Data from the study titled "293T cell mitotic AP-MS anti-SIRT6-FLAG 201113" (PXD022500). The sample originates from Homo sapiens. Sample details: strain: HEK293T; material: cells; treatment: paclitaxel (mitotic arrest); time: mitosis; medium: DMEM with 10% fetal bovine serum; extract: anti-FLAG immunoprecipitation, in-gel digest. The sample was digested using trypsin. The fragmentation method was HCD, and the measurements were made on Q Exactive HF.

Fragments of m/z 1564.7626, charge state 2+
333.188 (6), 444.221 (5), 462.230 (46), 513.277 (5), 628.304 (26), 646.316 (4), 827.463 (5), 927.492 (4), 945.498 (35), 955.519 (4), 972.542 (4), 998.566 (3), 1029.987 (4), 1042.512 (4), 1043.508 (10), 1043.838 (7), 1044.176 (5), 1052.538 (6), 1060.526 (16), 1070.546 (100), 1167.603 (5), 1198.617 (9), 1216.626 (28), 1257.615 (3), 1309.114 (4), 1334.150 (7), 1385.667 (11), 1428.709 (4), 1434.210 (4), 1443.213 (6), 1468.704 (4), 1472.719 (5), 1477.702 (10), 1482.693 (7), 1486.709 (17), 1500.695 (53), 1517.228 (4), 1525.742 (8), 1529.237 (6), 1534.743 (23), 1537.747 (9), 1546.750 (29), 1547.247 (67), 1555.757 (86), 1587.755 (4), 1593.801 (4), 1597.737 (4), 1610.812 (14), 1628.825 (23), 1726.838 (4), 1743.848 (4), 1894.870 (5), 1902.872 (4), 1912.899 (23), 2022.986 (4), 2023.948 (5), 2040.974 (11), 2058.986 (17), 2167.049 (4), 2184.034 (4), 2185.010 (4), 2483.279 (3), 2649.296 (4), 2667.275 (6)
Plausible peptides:
  [Carbamidomethyl]-GELRDTILDWEDSLPDRDLALADEASR - likely
What each peak is: {"333.188": "y3 +ASR", "462.230": "y4 +E", "945.498": "y9", "1060.526": "y10 +D", "1216.626": "y11 +R", "1428.709": "y13 +PD", "1628.825": "y15 +SL", "1743.848": "y16 +D", "2058.986": "y18 +WE", "1029.987": "y18²⁺", "1443.213": "y25²⁺", "513.277": "b4", "628.304": "b5 +D", "955.519": "b8 +TIL", "1070.546": "b9 +D", "1385.667": "b11 +WE", "1500.695": "b12 +D", "1912.899": "b16", "2184.034": "b18 +RD", "2667.275": "b23", "1334.150": "b23²⁺", "1477.702": "b26²⁺ +EAS", "444.221": "y4-H2O", "927.492": "y9-H2O", "1042.512": "y10-H2O", "1043.508": "y10-NH3", "1198.617": "y11-H2O", "1610.812": "y15-H2O", "2040.974": "y18-H2O", "1052.538": "b9-H2O", "1482.693": "b12-H2O", "1894.870": "b16-H2O", "2649.296": "b23-H2O", "1468.704": "b26-H2O²⁺", "1555.757": "p-H2O²⁺"}